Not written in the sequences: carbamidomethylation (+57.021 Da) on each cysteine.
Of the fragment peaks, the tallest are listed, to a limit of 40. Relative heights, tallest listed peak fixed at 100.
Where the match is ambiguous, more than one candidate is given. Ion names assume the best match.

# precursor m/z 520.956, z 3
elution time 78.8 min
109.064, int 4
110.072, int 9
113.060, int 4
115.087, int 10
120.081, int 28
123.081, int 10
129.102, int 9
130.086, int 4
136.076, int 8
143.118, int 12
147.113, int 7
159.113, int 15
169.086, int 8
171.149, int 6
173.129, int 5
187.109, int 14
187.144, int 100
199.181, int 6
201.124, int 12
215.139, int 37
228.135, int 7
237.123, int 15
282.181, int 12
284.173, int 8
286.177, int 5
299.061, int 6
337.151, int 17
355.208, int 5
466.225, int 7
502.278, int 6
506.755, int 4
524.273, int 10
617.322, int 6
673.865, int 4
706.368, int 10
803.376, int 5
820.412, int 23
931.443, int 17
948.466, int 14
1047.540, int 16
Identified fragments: a2 187.144; b2 215.139; F immonium 120.081; y7 820.412; y8-NH3 931.443; y9 1047.540; SV-CO internal 159.113; SV internal 187.109; y8 948.466; IS internal 201.124; y9++ 524.273; y6 706.368; y1-H2O 129.102; H immonium 110.072; y2 284.173; VQ internal 228.135; y8-NH3++ 466.225; y1 147.113; y11++ 617.322; y4 502.278; IS-CO internal 173.129; y3 355.208; SVV internal 286.177; y12++ 673.865; y1-NH3 130.086
Possible sequences:
- TLISVVQNGFFAHK (0.99)
Monoisotopic mass: 1559.8460 Da | Matched intensity: 75% | Taxon: Homo sapiens | Residues the ladder does not order: T1-L2, S4-V5, G9-F10

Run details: The biological material was derived from Homo sapiens. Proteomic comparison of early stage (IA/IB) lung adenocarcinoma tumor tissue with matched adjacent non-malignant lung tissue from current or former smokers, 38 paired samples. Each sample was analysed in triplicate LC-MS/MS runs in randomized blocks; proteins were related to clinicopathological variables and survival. Sample details: material: lung tissue; clinical group: adjacent non-malignant lung tissue; method: nanoLC-MS/MS, Q Exactive Plus, data-dependent, label-free. The fragments were produced by HCD.